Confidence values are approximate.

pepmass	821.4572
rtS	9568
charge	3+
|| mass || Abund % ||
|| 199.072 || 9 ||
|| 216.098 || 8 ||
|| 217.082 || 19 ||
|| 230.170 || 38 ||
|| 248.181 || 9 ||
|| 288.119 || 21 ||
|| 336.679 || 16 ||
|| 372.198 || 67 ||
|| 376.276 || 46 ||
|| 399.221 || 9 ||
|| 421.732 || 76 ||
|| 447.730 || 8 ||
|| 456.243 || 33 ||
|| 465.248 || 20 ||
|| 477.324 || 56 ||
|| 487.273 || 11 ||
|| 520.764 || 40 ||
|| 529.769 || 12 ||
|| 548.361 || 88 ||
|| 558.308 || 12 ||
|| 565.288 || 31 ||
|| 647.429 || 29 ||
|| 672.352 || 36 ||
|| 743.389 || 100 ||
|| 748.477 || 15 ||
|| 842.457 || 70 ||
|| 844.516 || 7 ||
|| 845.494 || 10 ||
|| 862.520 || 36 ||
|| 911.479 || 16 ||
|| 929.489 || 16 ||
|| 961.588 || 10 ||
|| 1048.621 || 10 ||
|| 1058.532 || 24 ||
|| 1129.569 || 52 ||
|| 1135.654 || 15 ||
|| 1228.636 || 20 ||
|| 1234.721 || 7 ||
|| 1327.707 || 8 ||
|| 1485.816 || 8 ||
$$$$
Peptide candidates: {"(tmt)-EQANAVSEAVVSSVNTVATK(tmt)": "99%"}
Modified residues: a TMT 6/10/11-plex tag on the N-terminus and a TMT 6/10/11-plex tag on K20
Molecular formula: C99[13C]8H182N26[15N]2O37
Calculated monoisotopic mass: 2461.3430 Da
Error: +2.8 ppm
Explained intensity: 71%
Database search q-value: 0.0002
Protein: Gamma-synuclein (SNCG, O76070)
Residues: 61-80
Species: Homo sapiens
Residues the ladder does not order: E1-Q2
Peak identities: 743.389 -> b5, 548.361 -> y3, 842.457 -> b6, 477.324 -> y2, 1129.569 -> b9, 376.276 -> y1, 230.170 -> intact tag, 672.352 -> b4, 862.520 -> y6, 647.429 -> y4, 1058.532 -> b8, 288.119 -> int SEA, 1228.636 -> b10, 217.082 -> int SE, 911.479 -> b7-H2O, 929.489 -> b7, 748.477 -> y5, 1135.654 -> y9, 558.308 -> b3, 487.273 -> b2, 1048.621 -> y8, 961.588 -> y7, 845.494 -> y6-NH3, 199.072 -> int SE-H2O, 399.221 -> int EAVV, 1327.707 -> b11, 216.098 -> int NT, 844.516 -> y6-H2O, 1234.721 -> y10

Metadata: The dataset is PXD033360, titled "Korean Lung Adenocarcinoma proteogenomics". Species of origin: Homo sapiens. Sample conditions: material: lung tissue; clinical group: never-smoker lung adenocarcinoma without EGFR or ALK alteration; extract: tryptic peptides, high-pH reversed-phase fraction, global proteome; fraction: 21. Protein digestion was performed with trypsin. MS/MS on Q Exactive, fragmentation by HCD.